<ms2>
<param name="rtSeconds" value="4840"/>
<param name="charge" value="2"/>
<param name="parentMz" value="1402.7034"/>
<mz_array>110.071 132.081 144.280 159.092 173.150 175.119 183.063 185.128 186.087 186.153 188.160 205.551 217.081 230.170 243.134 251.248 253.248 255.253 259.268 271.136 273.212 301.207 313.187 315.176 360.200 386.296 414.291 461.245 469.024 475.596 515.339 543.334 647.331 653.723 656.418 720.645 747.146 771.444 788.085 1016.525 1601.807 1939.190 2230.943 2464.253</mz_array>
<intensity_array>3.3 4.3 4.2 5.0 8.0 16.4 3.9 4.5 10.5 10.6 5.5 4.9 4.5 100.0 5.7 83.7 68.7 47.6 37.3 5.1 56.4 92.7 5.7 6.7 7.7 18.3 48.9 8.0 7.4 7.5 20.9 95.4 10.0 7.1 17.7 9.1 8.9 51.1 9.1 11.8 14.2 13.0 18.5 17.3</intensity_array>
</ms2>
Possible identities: {"(+229.16)-AIELDTESDGSEIQAALGQWTGQR": "90%"}
Formula: C116[13C]4H191N32[15N]O44
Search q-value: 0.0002
Measured neutral mass: 2803.392 Da
Order not fixed by the main ion series: T6-D9, G10-A15, A16-Q19, G22-Q23
Fragment annotation: imm. W 159.09 | y1 175.12 | int AL 185.13 | int GQ 186.09 | int DT 217.08 | whole tag 230.17 | int IE 243.13 | a1 273.21 | b1 301.21 | int IQA 313.19 | y3 360.20 | a2 386.30 | b2 414.29 | y4 461.25 | a3 515.34 | b3 543.33 | y5 647.33 | b4 656.42 | b5 771.44 | y9 1016.53 | y15 1601.81

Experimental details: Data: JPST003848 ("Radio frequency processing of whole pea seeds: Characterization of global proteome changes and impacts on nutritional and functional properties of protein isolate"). Organism(s): Lathyrus oleraceus subsp. oleraceus. Conditions of this sample: material: seed protein isolate. Proteolytic enzyme: trypsin. Data acquired on Q Exactive.